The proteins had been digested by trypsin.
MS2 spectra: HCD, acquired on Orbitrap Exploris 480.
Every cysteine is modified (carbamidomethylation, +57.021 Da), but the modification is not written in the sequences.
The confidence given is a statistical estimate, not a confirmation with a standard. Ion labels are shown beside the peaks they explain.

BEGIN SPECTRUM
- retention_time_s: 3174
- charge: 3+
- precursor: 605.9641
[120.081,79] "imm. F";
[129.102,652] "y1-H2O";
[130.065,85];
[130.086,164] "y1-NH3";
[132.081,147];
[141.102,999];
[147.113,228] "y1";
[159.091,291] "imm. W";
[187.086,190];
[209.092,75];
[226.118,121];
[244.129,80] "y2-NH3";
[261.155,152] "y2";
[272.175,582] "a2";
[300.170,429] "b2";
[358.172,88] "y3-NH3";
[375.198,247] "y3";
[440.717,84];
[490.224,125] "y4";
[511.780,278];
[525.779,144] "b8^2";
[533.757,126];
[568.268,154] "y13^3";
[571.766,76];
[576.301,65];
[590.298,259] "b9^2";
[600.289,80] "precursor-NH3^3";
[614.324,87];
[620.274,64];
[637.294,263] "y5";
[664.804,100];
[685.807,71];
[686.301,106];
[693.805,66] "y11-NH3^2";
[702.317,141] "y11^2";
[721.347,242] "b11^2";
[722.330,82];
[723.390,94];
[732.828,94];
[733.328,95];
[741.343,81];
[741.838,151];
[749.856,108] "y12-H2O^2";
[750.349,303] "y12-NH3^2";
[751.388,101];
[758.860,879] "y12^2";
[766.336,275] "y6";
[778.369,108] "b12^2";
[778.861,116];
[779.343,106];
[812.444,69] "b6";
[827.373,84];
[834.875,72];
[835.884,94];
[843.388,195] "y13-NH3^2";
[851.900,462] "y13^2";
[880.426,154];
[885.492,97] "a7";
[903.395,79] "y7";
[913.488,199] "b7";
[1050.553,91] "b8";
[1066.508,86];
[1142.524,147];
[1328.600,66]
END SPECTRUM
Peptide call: LWLERNTHEFDNNK
Estimated confidence: 99%
Other contenders: none found
PTMs: none
Chemical formula: C80H118N24O25
Calculated monoisotopic mass: 1814.8700 Da
Error: +0.3 ppm
Cleavages seen: 11 of 13
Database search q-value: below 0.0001
Residues whose order the peaks leave open: E4-N6